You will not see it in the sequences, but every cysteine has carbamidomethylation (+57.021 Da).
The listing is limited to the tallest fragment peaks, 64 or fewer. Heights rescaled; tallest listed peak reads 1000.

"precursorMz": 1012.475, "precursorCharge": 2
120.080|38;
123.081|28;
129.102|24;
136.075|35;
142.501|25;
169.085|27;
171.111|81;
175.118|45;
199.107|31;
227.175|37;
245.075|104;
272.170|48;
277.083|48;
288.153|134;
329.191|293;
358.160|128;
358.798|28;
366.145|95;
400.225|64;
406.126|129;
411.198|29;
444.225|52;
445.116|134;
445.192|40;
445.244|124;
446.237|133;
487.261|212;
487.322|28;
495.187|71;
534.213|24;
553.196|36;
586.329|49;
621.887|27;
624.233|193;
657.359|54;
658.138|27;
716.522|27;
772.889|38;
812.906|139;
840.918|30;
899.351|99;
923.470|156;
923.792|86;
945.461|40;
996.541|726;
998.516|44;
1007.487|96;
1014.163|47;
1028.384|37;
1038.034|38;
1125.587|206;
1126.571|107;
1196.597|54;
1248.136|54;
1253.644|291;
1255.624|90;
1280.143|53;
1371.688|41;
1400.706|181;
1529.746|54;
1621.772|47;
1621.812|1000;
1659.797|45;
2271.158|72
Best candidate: AFM(ox)EEFGAEPELAVSAPGR
Certainty: 99%
PTMs: oxidation on M3
Monoisotopic mass: 2022.9357 Da
Explained intensity: 46%
Cleavages seen: 13 of 18
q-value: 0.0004
Protein: Galactokinase (Galk1, Q9R0N0)
Position in protein: 19-37
Taxon: Mus musculus
Stretches of unproven order: A1-M3, P10-L12, P17-G18
Interpreted peaks:
120.080|38 Imm-F;
123.081|28 none;
129.102|24 none;
136.075|35 none;
142.501|25 none;
169.085|27 none;
171.111|81 AV internal;
175.118|45 y1;
199.107|31 none;
227.175|37 none;
245.075|104 none;
272.170|48 none;
277.083|48 M(ox)E internal;
288.153|134 none;
329.191|293 y3;
358.160|128 none;
358.798|28 none;
366.145|95 b3;
400.225|64 y4;
406.126|129 M(ox)EE internal;
411.198|29 none;
444.225|52 none;
445.116|134 none;
445.192|40 none;
445.244|124 none;
446.237|133 none;
487.261|212 y5;
487.322|28 none;
495.187|71 b4;
534.213|24 none;
553.196|36 FM(ox)EE internal;
586.329|49 y6;
621.887|27 none;
624.233|193 b5;
657.359|54 y7;
658.138|27 none;
716.522|27 none;
772.889|38 none;
812.906|139 none;
840.918|30 none;
899.351|99 b8;
923.470|156 none;
923.792|86 none;
945.461|40 none;
996.541|726 y10;
998.516|44 none;
1007.487|96 none;
1014.163|47 none;
1028.384|37 b9;
1038.034|38 none;
1125.587|206 y11;
1126.571|107 none;
1196.597|54 y12;
1248.136|54 none;
1253.644|291 y13;
1255.624|90 none;
1280.143|53 none;
1371.688|41 none;
1400.706|181 y14;
1529.746|54 y15;
1621.772|47 none;
1621.812|1000 none;
1659.797|45 none;
2271.158|72 none

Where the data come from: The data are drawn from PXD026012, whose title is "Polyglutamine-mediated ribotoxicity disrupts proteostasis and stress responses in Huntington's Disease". Species in the dataset: Homo sapiens and Mus musculus. The sample: method: HCD, Orbitrap MS/MS peak list (MaxQuant). Proteolysis: trypsin. Note that fragments of known charge are reported as if singly charged.